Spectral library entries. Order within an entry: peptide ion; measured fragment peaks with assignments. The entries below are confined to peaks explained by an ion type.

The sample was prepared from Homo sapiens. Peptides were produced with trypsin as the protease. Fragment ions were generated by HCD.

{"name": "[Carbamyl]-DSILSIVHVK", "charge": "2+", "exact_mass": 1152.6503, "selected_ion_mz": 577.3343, "mz_values": [147.1130, 159.0397, 173.1283, 201.1234, 209.1405, 228.0611, 237.1344, 246.0720, 246.1812, 331.1613, 336.2020, 341.1460, 350.2183, 359.1560, 383.2392, 437.2505, 472.2391, 482.3105, 595.3941, 682.4247, 777.4999, 795.5090, 995.6199], "intensity_values": [92, 73, 139, 90, 64, 93, 138, 331, 65, 141, 48, 322, 60, 332, 285, 143, 65, 167, 155, 864, 58, 999, 56], "annotation": ["y1", "b1", "int. SI-CO", "int. SI", "int. VH-CO", "b2-H2O", "int. VH", "b2", "y2", "a3", "int. VHV", "b3-H2O", "int. IVH", "b3", "y3", "int. SIVH", "b4", "y4", "y5", "y6", "y7-H2O", "y7", "y9"]}
Match confidence: 99%